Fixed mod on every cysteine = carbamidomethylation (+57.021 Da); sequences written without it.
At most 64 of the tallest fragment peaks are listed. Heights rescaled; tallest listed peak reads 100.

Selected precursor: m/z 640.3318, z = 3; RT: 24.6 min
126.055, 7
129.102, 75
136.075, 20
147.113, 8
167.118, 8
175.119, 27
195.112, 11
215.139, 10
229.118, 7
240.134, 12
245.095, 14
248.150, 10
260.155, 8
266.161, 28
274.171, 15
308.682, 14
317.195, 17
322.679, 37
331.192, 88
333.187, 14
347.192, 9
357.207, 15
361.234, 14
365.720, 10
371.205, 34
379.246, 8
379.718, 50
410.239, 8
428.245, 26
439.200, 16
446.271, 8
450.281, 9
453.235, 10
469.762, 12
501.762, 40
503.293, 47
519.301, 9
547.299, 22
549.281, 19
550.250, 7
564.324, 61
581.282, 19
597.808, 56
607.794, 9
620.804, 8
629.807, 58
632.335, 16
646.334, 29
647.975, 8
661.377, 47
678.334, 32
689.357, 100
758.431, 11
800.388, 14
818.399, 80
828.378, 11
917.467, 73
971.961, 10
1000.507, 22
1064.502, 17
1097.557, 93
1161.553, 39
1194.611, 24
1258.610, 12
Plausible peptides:
* HKLANPPPM[+15.9949]VEGEGLASR | 99%
Precursor mass error: +0.3 ppm; Share of listed intensity explained: 82%
Matched peaks:
126.055, 7 [unknown]
129.102, 75 [unknown]
136.075, 20 [unknown]
147.113, 8 [unknown]
167.118, 8 [int(PP-28)]
175.119, 27 [y1]
195.112, 11 [int(PP)]
215.139, 10 [unknown]
229.118, 7 [int(VE)]
240.134, 12 [unknown]
245.095, 14 [int(PM[+15.9949])]
248.150, 10 [b2-18]
260.155, 8 [unknown]
266.161, 28 [b2]
274.171, 15 [unknown]
308.682, 14 [unknown]
317.195, 17 [unknown]
322.679, 37 [b6-17(2+)]
331.192, 88 [b6(2+)]
333.187, 14 [y3]
347.192, 9 [unknown]
357.207, 15 [unknown]
361.234, 14 [b3-18]
365.720, 10 [unknown]
371.205, 34 [b7-17(2+)]
379.246, 8 [b3]
379.718, 50 [b7(2+)]
410.239, 8 [unknown]
428.245, 26 [b8(2+)]
439.200, 16 [int(PPPM[+15.9949])]
446.271, 8 [y4]
450.281, 9 [b4]
453.235, 10 [unknown]
469.762, 12 [unknown]
501.762, 40 [b9(2+)]
503.293, 47 [y5]
519.301, 9 [unknown]
547.299, 22 [b5-17]
549.281, 19 [y11-64(2+)]
550.250, 7 [unknown]
564.324, 61 [b5]
581.282, 19 [y11(2+)]
597.808, 56 [y12-64(2+)]
607.794, 9 [unknown]
620.804, 8 [y12-18(2+)]
629.807, 58 [y12(2+)]
632.335, 16 [y6]
646.334, 29 [y13-64(2+)]
647.975, 8 [unknown]
661.377, 47 [b6]
678.334, 32 [y13(2+)]
689.357, 100 [y7]
758.431, 11 [b7]
800.388, 14 [y8-18]
818.399, 80 [y8]
828.378, 11 [unknown]
917.467, 73 [y9]
971.961, 10 [unknown]
1000.507, 22 [y10-64]
1064.502, 17 [y10]
1097.557, 93 [y11-64]
1161.553, 39 [y11]
1194.611, 24 [y12-64]
1258.610, 12 [y12]

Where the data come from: The specimen is from Homo sapiens. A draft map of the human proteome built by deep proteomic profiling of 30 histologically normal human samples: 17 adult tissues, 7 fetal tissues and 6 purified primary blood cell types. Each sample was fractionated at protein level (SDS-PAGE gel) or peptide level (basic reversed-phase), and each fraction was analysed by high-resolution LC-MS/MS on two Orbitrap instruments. The digesting enzyme was trypsin. Method used for fragmentation: HCD.